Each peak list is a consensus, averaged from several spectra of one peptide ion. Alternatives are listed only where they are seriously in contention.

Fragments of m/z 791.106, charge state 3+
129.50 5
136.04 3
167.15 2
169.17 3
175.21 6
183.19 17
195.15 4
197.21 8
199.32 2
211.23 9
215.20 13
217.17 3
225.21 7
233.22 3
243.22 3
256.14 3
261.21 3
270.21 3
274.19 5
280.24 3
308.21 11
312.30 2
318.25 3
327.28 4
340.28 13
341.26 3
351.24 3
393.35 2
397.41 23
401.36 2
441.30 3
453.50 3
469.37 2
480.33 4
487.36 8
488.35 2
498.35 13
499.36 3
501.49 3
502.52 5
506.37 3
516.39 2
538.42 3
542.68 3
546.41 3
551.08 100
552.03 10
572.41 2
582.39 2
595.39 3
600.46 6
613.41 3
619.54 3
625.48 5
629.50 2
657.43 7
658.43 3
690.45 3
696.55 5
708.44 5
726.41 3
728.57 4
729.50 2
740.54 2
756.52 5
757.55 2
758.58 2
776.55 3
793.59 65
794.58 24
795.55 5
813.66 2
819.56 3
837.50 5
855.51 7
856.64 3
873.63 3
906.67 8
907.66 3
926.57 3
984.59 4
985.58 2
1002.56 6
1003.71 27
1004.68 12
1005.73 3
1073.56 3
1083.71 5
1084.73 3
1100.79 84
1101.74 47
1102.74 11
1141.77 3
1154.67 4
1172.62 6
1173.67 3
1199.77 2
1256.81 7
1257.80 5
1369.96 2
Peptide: ELGDTPIEFLGVPPIPASHIIR
Chance of being right: 0.99
Lower-ranked matches: none in contention
Mods: none
Chemical formula: C110H175N27O31
Calculated mass: 2370.2947 Da
Share of listed intensity explained: 69%
Annotation:
mz,ion
175.21,y1
215.20,a2
225.21,b2-H2O
243.22,b2
397.41,y7^2+ or b4-H2O
401.36,y3
498.35,b5-H2O
499.36,b5-H2O 13C
516.39,b5
538.42,y4
551.08,y10^2+
595.39,b6-H2O
600.46,y11^2+
613.41,b6
625.48,y5
696.55,y6
708.44,b7-H2O
726.41,b7
776.55,y7-NH3
793.59,y7
794.58,y7 13C
837.50,b8-H2O
855.51,b8
856.64,b8 13C
906.67,y8
907.66,y8 13C
984.59,b9-H2O
985.58,b9-H2O 13C
1002.56,b9
1003.71,y9
1004.68,y9 13C
1083.71,y10-NH3
1084.73,y10-NH3 13C
1100.79,y10
1101.74,y10 13C
1154.67,b11-H2O
1172.62,b11
1173.67,b11 13C
1199.77,y11
1256.81,y12
1257.80,y12 13C
1369.96,y13

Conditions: In terms of species, the sample is from Zea mays. Frag. method: HCD. Fragments were measured at unit resolution, so match them within 0.5 m/z.